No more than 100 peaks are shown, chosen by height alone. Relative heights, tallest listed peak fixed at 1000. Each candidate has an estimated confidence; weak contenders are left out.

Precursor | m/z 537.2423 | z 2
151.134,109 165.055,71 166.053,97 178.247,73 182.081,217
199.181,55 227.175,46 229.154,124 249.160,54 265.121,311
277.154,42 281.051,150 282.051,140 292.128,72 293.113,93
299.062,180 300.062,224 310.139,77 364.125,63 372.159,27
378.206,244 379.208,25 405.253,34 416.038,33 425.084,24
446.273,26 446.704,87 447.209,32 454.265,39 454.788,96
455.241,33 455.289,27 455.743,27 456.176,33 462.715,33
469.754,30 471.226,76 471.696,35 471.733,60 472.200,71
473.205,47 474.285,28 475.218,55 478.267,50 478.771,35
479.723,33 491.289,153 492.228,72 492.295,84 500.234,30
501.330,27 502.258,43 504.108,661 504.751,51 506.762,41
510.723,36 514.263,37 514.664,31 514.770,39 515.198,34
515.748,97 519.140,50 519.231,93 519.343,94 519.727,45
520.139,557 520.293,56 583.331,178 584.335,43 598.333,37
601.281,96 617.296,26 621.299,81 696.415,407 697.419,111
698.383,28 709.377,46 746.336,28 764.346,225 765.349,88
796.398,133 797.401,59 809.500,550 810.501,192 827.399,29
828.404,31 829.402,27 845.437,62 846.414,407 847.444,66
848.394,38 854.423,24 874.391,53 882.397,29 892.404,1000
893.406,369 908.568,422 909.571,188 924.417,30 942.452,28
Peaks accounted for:
y1	182.08
y2	310.14
b5	500.23
b6	601.28
b7	764.35
b8	892.40
y2-H2O	292.13
y2-NH3	293.11
y3-NH3	456.18
b7-H2O	746.34
b8-H2O	874.39
b7+i	765.35
b8+i	893.41
Ranking: {"VPDTSTYQY": 0.99}
Chemical formula: C48H68N10O18
Mass error: -1.2 ppm
Share of listed intensity explained: 22%
Bond coverage: 4 of 8
Species: Homo sapiens
Measured neutral mass: 1072.470 Da
Residues the ladder does not order: V1-S5

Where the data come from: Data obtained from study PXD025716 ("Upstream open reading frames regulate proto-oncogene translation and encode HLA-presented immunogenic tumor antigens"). The sample under study is from Homo sapiens. Conditions of this sample: material: CD34-enriched hematopoietic progenitor cells from mobilized blood; clinical group: benign (no hematological malignancy); extract: HLA class I peptides (W6/32 immunoaffinity); method: nano-LC-MS/MS, Orbitrap Fusion Lumos, CID, positive. Digestion: none; peptides measured without protease treatment. The peptide ions were fragmented by CID.